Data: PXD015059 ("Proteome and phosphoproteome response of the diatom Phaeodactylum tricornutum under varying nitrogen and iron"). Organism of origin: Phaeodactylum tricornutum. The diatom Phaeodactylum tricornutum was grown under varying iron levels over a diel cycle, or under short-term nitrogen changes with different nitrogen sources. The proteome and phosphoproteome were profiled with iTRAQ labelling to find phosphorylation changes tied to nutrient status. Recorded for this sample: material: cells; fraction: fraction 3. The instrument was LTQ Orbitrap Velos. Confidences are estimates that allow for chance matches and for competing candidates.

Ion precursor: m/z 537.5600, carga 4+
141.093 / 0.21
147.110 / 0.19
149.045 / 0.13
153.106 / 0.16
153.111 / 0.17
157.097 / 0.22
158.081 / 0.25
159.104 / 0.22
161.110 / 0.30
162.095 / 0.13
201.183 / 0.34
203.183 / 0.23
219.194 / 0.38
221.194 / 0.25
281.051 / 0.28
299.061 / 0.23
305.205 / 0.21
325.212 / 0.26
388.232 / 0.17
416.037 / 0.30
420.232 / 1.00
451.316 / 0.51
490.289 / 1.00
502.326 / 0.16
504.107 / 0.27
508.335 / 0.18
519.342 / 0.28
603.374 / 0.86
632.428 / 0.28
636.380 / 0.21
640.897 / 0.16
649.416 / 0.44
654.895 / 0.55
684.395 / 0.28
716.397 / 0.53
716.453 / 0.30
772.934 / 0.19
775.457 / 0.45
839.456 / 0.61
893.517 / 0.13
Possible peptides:
#1 (itraq8)-GQILC(cam)K(itraq8)PGSM(ox)K(itraq8), 95%
#2 (itraq8)-GQILC(cam)K(itraq8)P(ox)GSMK(itraq8), 5%
Modified residues: an iTRAQ 8-plex tag on the N-terminus, carbamidomethylation on C5, an iTRAQ 8-plex tag on K6, oxidation on M10 and an iTRAQ 8-plex tag on K11
Precursor error: -12.2 ppm
Share of listed intensity explained: 52%
Bonds covered: 8 of 10
Residues whose order the peaks leave open: P7-S9
What each peak is (top candidate):
451.316  y1
839.456  y5
420.232  y5^2
636.380  y6^2
716.397  y7^2
772.934  y8^2
893.517  y10^2
490.289  b2
603.374  b3
716.453  b4
654.895  b6^2
775.457  b9^2
388.232  y5-CH4SO^2
684.395  y7-CH4SO^2